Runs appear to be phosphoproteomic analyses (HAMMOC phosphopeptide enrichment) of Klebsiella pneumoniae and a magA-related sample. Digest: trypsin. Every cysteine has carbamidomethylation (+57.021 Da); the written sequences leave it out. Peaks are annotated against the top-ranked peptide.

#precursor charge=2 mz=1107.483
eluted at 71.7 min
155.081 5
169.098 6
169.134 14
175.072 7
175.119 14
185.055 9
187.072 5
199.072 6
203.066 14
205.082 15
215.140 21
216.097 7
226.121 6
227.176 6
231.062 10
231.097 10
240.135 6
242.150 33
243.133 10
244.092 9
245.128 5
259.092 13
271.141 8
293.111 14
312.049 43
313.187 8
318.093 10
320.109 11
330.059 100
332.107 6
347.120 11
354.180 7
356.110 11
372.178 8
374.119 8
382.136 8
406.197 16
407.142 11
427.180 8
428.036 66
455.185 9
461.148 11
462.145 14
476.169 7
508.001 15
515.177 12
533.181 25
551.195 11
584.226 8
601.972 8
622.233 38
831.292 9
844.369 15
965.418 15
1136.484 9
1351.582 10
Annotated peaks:
ion	m/z
y2 +DA	205.082
y3 +D	320.109
y4 +S	407.142
y6 +GS	551.195
y7 +A	622.233
b3 +AAQ	271.141
b8	844.369
b10 +YE	1136.484
y2-H2O	187.072
y5-H2O	476.169
y6-H2O	533.181
b5-H2O	455.185
int AGS	216.097
int SDD	318.093
int SDE	332.107
int GSSD	347.120
int DEE-H2O	356.110
int EEL	372.178
int DEE	374.119
int ELY	406.197
Plausible peptides: {"AAQSDEELYEIITEAGSSDDA": 0.90}
Modifications: none
Chemical formula: C91H140N22O42
Share of listed intensity explained: 30%
Cleavages seen: 8 of 20
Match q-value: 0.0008
Precursor neutral mass: 2212.951 Da
Stretches of unproven order: A1-Q3, S4-L8, Y9-E10, I11-E14, G16-S17, D20-A21